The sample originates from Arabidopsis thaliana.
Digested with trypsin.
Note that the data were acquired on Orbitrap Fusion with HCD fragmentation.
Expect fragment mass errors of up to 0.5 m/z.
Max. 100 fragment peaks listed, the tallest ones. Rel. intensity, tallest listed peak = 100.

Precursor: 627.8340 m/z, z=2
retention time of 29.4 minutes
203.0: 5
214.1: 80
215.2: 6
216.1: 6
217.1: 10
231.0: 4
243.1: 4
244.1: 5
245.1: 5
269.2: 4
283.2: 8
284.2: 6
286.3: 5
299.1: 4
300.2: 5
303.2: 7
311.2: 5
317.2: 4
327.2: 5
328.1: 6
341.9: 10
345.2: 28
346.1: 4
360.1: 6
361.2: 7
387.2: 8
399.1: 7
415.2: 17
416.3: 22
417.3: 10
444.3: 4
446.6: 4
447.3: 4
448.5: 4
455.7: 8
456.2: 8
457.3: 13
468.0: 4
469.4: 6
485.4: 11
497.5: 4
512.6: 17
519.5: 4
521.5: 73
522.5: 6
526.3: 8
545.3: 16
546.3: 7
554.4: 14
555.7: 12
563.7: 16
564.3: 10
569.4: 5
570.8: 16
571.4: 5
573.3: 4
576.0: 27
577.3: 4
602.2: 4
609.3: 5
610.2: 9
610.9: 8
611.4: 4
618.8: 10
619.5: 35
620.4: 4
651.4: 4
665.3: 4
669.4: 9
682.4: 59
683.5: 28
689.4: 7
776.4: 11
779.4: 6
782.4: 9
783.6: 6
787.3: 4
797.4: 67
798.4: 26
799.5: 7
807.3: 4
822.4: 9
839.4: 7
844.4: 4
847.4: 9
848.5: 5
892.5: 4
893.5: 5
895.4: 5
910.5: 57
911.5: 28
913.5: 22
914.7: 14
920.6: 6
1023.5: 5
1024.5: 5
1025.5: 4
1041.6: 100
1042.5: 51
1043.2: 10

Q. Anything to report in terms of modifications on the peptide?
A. No modifications to list.

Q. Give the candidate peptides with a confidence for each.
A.
1) NVMIDHELRK, secure

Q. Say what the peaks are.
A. 214.1 is b2, 303.2 is y2, 317.2 is a3, 327.2 is b3-18, 328.1 is b3-17, 341.9 is y5^2, 345.2 is b3, 416.3 is y3, 455.7 is y7^2, 521.5 is y8^2, 545.3 is y4, 546.3 is y4 M+1, 570.8 is y9^2, 573.3 is b5, 618.8 is precursor-18^2, 682.4 is y5, 683.5 is y5 M+1, 779.4 is y6-18, 797.4 is y6, 798.4 is y6 M+1, 822.4 is b7-17, 839.4 is b7, 892.5 is y7-18, 893.5 is y7-17, 910.5 is y7, 911.5 is y7 M+1, 1023.5 is y8-18, 1041.6 is y8, 1042.5 is y8 M+1

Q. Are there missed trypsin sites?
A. After R9; 1 in total.

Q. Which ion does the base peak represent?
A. The signal at m/z 1041.6 is annotated y8: the last 8 residues (MIDHELRK), charge 1+.

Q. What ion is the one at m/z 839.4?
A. For m/z 839.4, the assignment is b7: the first 7 residues (NVMIDHE), charge 1+.

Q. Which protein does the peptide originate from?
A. Casein kinase II subunit alpha-1 (CKA1, Q08467), residues 232 to 241; the same sequence is also encoded elsewhere (other genes: 7).